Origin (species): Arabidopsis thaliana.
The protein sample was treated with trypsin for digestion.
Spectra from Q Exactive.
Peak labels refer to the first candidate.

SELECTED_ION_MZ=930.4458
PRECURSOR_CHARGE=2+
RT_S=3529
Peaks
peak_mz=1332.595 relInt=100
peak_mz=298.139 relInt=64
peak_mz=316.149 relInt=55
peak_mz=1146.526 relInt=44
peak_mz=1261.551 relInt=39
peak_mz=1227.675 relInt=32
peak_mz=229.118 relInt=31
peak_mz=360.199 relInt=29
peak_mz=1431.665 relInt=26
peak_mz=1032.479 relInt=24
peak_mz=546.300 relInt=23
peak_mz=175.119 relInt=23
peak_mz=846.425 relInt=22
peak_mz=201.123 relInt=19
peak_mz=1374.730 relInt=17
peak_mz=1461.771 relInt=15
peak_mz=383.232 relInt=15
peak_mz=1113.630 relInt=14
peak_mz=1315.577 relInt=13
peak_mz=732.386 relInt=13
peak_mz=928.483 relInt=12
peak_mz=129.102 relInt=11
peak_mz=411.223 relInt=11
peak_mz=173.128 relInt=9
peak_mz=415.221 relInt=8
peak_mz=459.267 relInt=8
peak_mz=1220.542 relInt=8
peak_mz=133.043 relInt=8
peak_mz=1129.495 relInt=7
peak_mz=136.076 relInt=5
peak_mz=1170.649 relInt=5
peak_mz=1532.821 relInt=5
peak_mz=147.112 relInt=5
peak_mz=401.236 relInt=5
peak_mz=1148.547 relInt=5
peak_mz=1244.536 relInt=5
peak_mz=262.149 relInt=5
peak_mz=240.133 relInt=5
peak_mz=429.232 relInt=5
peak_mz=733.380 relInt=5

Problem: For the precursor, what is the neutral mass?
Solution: In daltons, 1858.877, from (m/z − 1.00728) × 2.

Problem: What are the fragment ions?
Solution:
  175.119 y1 +R
  360.199 y3 +GQ
  459.267 y4 +V
  546.300 y5 +S
  732.386 y6 +W
  846.425 y7 +N
  1032.479 y9 +GE
  1146.526 y10 +N
  1261.551 y11 +D
  1332.595 y12 +A
  1431.665 y13 +V
  229.118 b2 +LD
  316.149 b3 +S
  429.232 b4 +L
  1129.495 y10-NH3
  1244.536 y11-NH3
  1315.577 y12-NH3
  298.139 b3-H2O
  411.223 b4-H2O
  201.123 a2
  401.236 a4
  415.221 internal-DSLV

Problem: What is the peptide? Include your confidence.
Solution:
  LDSLVADNGENWSVGQR - high